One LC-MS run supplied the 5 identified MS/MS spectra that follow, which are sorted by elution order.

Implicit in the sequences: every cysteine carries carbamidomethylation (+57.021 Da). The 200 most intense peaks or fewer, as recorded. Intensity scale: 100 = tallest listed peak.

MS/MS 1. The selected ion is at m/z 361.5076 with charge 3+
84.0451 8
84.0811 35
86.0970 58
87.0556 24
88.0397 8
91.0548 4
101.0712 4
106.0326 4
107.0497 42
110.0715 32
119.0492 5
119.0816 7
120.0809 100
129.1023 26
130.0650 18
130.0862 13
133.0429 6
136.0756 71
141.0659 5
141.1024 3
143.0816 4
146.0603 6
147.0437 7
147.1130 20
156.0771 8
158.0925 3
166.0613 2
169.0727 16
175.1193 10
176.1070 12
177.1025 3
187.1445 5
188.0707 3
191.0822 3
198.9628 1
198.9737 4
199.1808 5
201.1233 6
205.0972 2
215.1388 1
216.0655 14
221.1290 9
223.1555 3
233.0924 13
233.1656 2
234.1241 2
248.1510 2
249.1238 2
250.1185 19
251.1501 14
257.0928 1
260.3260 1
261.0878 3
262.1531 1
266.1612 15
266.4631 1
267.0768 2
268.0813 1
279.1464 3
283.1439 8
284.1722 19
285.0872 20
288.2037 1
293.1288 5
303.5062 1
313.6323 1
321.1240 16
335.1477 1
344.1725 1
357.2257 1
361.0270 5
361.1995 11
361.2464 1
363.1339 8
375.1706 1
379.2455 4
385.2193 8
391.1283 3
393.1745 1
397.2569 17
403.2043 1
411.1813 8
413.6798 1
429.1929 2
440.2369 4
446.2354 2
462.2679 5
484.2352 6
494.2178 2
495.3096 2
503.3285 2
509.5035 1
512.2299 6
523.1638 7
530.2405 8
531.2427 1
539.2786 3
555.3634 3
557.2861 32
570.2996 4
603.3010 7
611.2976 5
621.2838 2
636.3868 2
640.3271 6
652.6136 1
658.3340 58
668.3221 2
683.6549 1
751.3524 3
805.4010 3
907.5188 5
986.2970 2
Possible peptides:
1. NYFTCLHK 0.99
Peak assignments: 147.1130 is y1 | 284.1722 is y2 | 397.2569 is y3 | 557.2861 is y4 | 279.1464 is y4++ | 658.3340 is y5 | 805.4010 is y6 | 403.2043 is y6++ | 129.1023 is y1-H2O | 130.0862 is y1-NH3 | 266.1612 is y2-H2O | 379.2455 is y3-H2O | 539.2786 is y4-H2O | 640.3271 is y5-H2O | 261.0878 is b2-NH3 | 87.0556 is a1 | 250.1185 is a2 | 221.1290 is int(FT-CO) | 223.1555 is int(LH-CO) | 249.1238 is int(FT) | 251.1501 is int(LH) | 375.1706 is int(TCL) | 411.1813 is int(CLH) | 512.2299 is int(TCLH) | 84.0811 is Imm-K-NH3 | 86.0970 is Imm-L/I | 110.0715 is Imm-H | 120.0809 is Imm-F | 133.0429 is Imm-C(cam) | 136.0756 is Imm-Y

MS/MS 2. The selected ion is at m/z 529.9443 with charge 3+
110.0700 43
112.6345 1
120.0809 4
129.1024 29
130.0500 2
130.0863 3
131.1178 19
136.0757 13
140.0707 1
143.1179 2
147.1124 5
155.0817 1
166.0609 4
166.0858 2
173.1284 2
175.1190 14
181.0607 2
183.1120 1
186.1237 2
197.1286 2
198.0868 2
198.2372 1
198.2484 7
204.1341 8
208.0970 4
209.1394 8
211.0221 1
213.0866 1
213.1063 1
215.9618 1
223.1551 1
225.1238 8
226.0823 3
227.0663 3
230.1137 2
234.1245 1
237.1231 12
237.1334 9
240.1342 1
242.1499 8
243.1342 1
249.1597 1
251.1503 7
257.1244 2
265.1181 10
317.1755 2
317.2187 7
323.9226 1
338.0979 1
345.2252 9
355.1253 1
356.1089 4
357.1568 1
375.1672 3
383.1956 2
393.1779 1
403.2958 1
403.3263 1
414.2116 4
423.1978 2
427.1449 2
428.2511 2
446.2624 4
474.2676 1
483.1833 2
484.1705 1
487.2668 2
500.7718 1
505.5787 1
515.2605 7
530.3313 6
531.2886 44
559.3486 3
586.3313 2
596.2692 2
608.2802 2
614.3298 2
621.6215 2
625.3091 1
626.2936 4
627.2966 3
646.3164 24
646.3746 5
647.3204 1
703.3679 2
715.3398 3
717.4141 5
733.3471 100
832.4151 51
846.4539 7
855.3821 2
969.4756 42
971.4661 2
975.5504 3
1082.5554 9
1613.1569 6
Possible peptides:
1. QDEAGIKEASLELGK 0.90
Peak assignments: 147.1124 is y1 | 204.1341 is y2 | 317.2187 is y3 | 446.2624 is y4 | 559.3486 is y5 | 646.3746 is y6 | 717.4141 is y7 | 846.4539 is y8 | 129.1024 is y1-H2O | 130.0863 is y1-NH3 | 186.1237 is y2-H2O | 428.2511 is y4-H2O | 226.0823 is b2-H2O | 227.0663 is b2-NH3 | 355.1253 is b3-H2O | 356.1089 is b3-NH3 | 427.1449 is b4-NH3 | 483.1833 is b5-H2O | 484.1705 is b5-NH3 | 596.2692 is b6-H2O

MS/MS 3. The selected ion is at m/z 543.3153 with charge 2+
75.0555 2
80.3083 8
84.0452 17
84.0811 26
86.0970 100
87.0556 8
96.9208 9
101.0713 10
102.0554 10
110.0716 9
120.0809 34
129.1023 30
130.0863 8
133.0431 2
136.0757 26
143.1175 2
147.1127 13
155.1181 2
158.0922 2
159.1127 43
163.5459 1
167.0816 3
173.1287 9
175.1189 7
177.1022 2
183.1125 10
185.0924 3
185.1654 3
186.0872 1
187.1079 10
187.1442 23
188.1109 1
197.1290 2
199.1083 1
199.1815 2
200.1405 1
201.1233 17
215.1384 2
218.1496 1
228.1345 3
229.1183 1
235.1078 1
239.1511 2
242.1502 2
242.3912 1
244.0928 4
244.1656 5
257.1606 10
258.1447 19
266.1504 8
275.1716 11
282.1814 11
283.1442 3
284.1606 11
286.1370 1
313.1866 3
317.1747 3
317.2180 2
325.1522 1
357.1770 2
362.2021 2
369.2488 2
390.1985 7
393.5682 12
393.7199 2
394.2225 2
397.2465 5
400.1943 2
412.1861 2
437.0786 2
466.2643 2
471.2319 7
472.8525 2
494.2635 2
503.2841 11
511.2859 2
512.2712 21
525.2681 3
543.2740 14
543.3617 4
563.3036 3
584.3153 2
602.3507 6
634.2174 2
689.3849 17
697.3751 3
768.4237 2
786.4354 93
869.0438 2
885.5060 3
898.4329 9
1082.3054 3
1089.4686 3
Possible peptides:
1. LSVPSVLDQK 0.99
Peak assignments: 147.1127 is y1 | 275.1716 is y2 | 390.1985 is y3 | 503.2841 is y4 | 602.3507 is y5 | 689.3849 is y6 | 786.4354 is y7 | 393.7199 is y7++ | 885.5060 is y8 | 201.1233 is b2 | 397.2465 is b4 | 129.1023 is y1-H2O | 130.0863 is y1-NH3 | 257.1606 is y2-H2O | 258.1447 is y2-NH3 | 768.4237 is y7-H2O | 183.1125 is b2-H2O | 282.1814 is b3-H2O | 466.2643 is b5-H2O | 173.1287 is a2 | 369.2488 is a4 | 159.1127 is int(SV-CO) | 167.0816 is int(PS-H2O) | 185.0924 is int(PS) | 187.1079 is int(SV) | 197.1290 is int(VP) | 229.1183 is int(LD) | 244.0928 is int(DQ) | 266.1504 is int(SVP-H2O) | 284.1606 is int(SVP) | 357.1770 is int(LDQ) | 512.2712 is int(PSVLD) | 84.0452 is Imm-Q-NH3 | 84.0811 is Imm-K-NH3 | 86.0970 is Imm-L/I | 101.0713 is Imm-Q | 188.1109 is int(SV) M+1

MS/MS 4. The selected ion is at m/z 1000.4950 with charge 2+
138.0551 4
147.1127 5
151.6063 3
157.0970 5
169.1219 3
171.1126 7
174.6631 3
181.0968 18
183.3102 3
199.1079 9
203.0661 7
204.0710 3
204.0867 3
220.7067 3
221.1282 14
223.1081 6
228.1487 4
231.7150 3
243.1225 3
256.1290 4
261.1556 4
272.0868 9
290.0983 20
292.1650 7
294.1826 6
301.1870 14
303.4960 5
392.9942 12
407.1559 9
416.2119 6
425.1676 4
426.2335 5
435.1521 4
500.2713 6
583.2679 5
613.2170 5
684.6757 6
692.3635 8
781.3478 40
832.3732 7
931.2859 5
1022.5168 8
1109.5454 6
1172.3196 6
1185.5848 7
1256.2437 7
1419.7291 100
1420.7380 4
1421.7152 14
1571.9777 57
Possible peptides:
1. SDSYKPSTTIIDYLDGPK 0.90
Peak assignments: 147.1127 is y1 | 301.1870 is y3 | 416.2119 is y4 | 692.3635 is y6 | 1419.7291 is y13 | 203.0661 is b2 | 290.0983 is b3 | 272.0868 is b3-H2O | 435.1521 is b4-H2O | 500.2713 is int(PSTTI) | 1420.7380 is y13 M+1

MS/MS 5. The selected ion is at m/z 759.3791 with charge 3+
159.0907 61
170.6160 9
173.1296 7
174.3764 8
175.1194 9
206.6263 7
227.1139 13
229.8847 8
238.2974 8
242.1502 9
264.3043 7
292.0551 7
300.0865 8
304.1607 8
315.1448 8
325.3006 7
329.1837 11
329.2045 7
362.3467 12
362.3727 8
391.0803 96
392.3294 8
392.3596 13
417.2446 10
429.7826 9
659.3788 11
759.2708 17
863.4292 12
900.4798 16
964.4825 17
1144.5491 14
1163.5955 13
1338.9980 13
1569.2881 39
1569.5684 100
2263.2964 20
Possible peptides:
1. GAIWQSIQALDETGM[Oxidation]ELIER 0.90
Peak assignments: 175.1194 is y1 | 304.1607 is y2 | 417.2446 is y3 | 659.3788 is y5 | 863.4292 is y7 | 964.4825 is y8 | 242.1502 is b3 | 900.4798 is y8-CH4SO | 1144.5491 is y10-CH4SO | 329.1837 is int(QSI) | 159.0907 is Imm-W

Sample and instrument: The sample originates from Schistosoma mansoni. Recorded for this sample: material: esophageal fragment; time: adult, 45 days after mouse infection. The digesting enzyme was trypsin.